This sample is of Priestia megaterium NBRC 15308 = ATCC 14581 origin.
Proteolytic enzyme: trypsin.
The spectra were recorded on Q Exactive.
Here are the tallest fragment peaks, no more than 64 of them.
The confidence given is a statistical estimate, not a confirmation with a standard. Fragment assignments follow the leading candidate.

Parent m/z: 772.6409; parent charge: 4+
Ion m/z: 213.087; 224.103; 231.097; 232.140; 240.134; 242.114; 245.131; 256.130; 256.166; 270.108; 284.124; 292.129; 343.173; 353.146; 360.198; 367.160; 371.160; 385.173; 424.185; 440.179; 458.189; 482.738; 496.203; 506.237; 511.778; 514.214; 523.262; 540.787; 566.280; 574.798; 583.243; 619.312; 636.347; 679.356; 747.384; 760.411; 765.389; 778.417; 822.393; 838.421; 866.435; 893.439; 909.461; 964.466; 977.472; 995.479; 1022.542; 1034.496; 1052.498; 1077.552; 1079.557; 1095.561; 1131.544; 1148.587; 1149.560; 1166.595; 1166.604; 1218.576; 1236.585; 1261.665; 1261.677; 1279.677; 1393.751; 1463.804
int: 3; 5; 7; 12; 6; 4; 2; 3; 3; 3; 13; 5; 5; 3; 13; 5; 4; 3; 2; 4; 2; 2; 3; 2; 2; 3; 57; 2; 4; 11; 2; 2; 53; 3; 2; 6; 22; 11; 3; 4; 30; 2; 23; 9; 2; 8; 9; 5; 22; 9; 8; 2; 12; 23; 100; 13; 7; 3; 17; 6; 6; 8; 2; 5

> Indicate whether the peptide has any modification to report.
None.

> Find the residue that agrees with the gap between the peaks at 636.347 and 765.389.
A residue mass of 129.043, that of glutamate (E), matches the observed gap of 129.042.

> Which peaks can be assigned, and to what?
232.140 -> y2+ +GR | 360.198 -> y3+ +Q | 523.262 -> y4+ +Y | 636.347 -> y5+ +I | 765.389 -> y6+ +E | 866.435 -> y7+ +T | 995.479 -> y8+ +E | 1052.498 -> y9+ +G | 1149.560 -> y10+ +P | 1236.585 -> y11+ +S | 256.166 -> b3+ +ALA | 679.356 -> b8+ | 778.417 -> b9+ +V | 909.461 -> b10+ +M | 1022.542 -> b11+ +L | 511.778 -> b11++ | 1079.557 -> b12+ +G | 1166.595 -> b13+ +S | 1279.677 -> b14+ +L | 1463.804 -> b16+ +LA | 343.173 -> y3-NH3+ | 506.237 -> y4-NH3+ | 619.312 -> y5-NH3+ | 747.384 -> y6-H2O+ | 977.472 -> y8-H2O+ | 1034.496 -> y9-H2O+ | 1131.544 -> y10-H2O+ | 566.280 -> y10-H2O++ | 1218.576 -> y11-H2O+ | 760.411 -> b9-H2O+ | 1148.587 -> b13-H2O+ | 574.798 -> b13-H2O++ | 1261.677 -> b14-H2O+ | 213.087 -> internal TE-H2O | 224.103 -> internal SPG-H2O | 231.097 -> internal TE | 242.114 -> internal SPG | 245.131 -> internal ML | 284.124 -> internal PGE | 292.129 -> internal YQ | 385.173 -> internal PGET | 514.214 -> internal PGETE

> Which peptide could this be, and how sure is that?
- ALAAGGHTVMLGSLLAGTTESPGETEIYQGR 0.99

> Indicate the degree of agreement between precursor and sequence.
theoretical_mz=772.6408; error=+0.1 ppm.

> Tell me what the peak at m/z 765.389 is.
m/z 765.389 is due to y6+, that is, the last 6 residues (EIYQGR), charge 1+.

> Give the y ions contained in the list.
y2, y3, y4, y5, y6, y7, y8, y9, y10 and y11.